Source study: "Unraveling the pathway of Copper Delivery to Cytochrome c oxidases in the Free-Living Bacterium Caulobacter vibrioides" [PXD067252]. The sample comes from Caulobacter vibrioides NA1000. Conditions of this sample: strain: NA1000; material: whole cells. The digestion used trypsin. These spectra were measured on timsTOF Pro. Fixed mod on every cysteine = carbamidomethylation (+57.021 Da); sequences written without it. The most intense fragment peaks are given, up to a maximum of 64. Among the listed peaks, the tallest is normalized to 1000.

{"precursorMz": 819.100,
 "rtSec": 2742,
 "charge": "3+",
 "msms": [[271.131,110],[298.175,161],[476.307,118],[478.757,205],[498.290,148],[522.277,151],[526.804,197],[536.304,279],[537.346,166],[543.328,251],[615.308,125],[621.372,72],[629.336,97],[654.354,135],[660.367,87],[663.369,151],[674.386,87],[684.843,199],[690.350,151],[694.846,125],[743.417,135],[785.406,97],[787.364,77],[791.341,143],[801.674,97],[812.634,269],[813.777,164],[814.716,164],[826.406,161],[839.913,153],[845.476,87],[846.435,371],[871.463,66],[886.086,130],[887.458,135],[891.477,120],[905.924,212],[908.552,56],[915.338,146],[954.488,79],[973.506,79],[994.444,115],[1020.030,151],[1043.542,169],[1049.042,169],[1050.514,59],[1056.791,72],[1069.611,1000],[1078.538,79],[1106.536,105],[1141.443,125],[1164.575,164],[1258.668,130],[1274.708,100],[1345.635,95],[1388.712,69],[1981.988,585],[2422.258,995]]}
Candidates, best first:
  TPLSVMLTEASQQPGQLAEVVTR | strong, 90%
Calculated monoisotopic mass: 2454.2788 Da | Cleavages seen: 7 of 22 | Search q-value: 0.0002 | Protein match: histidine kinase (CCNA_02853, A0A0H3CAV5) | Organism: Caulobacter vibrioides | Order not fixed by the main ion series: T1-V5, L7-A10, P14-L17, A18-E19, V20-R23
Peak assignments: y6 (674.386), y10 (1069.611), y12^2 +QQ (663.369), b5 (498.290), b6 +M (629.336), b10 (1043.542), b19 (1981.988), y12-H2O^2 (654.354), y19-H2O^2 (1020.030), b9-H2O (954.488), internal PLS (298.175)